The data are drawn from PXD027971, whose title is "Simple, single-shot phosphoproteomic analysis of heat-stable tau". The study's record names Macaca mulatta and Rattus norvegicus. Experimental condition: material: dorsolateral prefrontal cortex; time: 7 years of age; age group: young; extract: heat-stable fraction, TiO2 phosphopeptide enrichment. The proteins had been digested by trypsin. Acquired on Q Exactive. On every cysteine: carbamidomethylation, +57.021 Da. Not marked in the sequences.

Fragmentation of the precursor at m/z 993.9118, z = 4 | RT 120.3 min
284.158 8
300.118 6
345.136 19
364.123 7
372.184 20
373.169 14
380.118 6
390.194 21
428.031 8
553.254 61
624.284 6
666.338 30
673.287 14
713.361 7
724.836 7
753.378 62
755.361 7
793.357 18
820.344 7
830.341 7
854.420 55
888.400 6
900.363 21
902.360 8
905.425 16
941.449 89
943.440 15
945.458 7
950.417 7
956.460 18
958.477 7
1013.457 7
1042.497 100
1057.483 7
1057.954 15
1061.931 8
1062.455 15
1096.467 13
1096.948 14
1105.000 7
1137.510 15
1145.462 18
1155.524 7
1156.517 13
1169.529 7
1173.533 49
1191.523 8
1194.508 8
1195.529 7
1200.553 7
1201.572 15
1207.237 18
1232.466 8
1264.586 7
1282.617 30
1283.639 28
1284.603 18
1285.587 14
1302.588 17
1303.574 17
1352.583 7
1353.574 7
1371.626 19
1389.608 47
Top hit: GAESPFEEKSEKQS[+79.9663]S[+79.9663]PDQVS[+79.9663]PVSEMTSTSLYQDK
Estimated confidence: low
Other possibilities: GAESPFEEKS[+79.9663]EKQSS[+79.9663]PDQVS[+79.9663]PVSEMTSTSLYQDK - very low; GAES[+79.9663]PFEEKSEKQSS[+79.9663]PDQVS[+79.9663]PVSEMTSTSLYQDK - very low
Same sequence; the site is what is uncertain.
Neutral mass: 3971.618 Da
Ions assigned (top candidate):
internal PVS: 284.16
b4: 345.14
internal VS[+79.9663]P: 364.12
y3-H2O: 372.18
y3-NH3: 373.17
y3: 390.19
y4: 553.25
y5: 666.34
y6: 753.38
y14++: 793.36
y7: 854.42
y8: 941.45
y9: 1042.50
b19-H3PO4++: 1061.93
b10: 1062.46
y19++: 1096.47
y10-H2O: 1155.52
y10-NH3: 1156.52
y10: 1173.53
b11: 1191.52
y11: 1302.59
y12: 1389.61